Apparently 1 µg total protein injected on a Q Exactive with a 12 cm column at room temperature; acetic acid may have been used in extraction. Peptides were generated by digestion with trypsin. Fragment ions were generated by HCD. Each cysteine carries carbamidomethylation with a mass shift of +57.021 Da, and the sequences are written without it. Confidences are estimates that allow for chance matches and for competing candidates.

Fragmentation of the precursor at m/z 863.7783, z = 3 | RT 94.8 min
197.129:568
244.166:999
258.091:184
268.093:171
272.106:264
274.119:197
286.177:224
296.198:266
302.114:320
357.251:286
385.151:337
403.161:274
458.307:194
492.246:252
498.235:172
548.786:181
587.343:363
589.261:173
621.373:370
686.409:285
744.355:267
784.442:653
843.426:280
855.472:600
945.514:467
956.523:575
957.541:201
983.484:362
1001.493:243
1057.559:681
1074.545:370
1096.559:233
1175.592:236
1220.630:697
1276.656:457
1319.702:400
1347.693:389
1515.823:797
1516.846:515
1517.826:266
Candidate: DWTLAEASTVPVVYTTAYYALVR (confident, 99%)
Formula: C121H181N27O36; Precursor mass error: -1.2 ppm; Matched intensity: 50%; Neutral mass: 2588.313 Da
Annotated peaks: 197.129: int. VP, 274.119: a(2), 286.177: int. TLA, 296.198: int. VPV, 302.114: b(2), 385.151: b(3)-18, 403.161: b(3), 458.307: y(4), 498.235: b(4)-18, 621.373: y(5), 784.442: y(6), 855.472: y(7), 956.523: y(8), 1057.559: y(9), 1220.630: y(10), 1319.702: y(11), 1515.823: y(13)